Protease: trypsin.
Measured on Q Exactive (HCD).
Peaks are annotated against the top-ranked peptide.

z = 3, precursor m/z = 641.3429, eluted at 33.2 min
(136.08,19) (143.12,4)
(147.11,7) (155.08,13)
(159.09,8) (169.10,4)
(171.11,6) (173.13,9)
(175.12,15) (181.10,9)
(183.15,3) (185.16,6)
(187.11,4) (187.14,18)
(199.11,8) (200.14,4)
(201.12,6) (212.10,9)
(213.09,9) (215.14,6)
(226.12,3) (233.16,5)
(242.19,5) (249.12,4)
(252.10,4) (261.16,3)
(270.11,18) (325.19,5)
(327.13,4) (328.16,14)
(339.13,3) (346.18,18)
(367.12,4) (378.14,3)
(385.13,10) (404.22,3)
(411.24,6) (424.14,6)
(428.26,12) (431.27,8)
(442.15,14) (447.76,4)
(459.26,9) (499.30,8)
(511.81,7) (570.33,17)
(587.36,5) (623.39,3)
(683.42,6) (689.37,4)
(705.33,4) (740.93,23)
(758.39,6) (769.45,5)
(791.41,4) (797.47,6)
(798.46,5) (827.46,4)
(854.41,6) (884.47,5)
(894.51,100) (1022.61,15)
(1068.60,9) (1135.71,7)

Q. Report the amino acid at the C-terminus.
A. Arginine, symbol R.

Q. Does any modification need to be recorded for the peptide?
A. Reportable modification: yes; deamidation on N3.

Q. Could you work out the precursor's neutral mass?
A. (m/z − 1.00728) × 3 = 1921.007 Da.

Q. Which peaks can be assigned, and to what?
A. [(175.12, "y1"), (428.26, "y4"), (499.30, "y5"), (570.33, "y6"), (683.42, "y7"), (797.47, "y8"), (894.51, "y9"), (447.76, "y9^2+"), (1022.61, "y10"), (511.81, "y10^2+"), (740.93, "y14^2+"), (798.46, "y15^2+"), (884.47, "y17^2+"), (155.08, "b2"), (270.11, "b3"), (327.13, "b4"), (442.15, "b5"), (411.24, "y4-17"), (252.10, "b3-18"), (424.14, "b5-18"), (169.10, "int(AP)"), (171.11, "int(PT-28)"), (181.10, "int(PT-18)"), (199.11, "int(PT)"), (212.10, "int(PN)"), (213.09, "int(PN(deam))"), (226.12, "int(APG)"), (233.16, "int(FL-28)"), (242.19, "int(LK)"), (249.12, "int(TF)"), (261.16, "int(FL)"), (325.19, "int(PNI)"), (328.16, "int(PTF-18)"), (346.18, "int(PTF)"), (385.13, "int(PN(deam)GD)"), (459.26, "int(PTFL)")]

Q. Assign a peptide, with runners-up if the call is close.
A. GPN(deam)GDPTFLKPNIAAPGVR, 98%

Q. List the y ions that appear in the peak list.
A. y1, y4, y5, y6, y7, y8, y9, y10, y14, y15 and y17.

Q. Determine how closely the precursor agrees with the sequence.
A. The m/z should be 641.3425 in theory, so the error is +0.6 ppm.

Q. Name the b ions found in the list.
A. b2, b3, b4 and b5.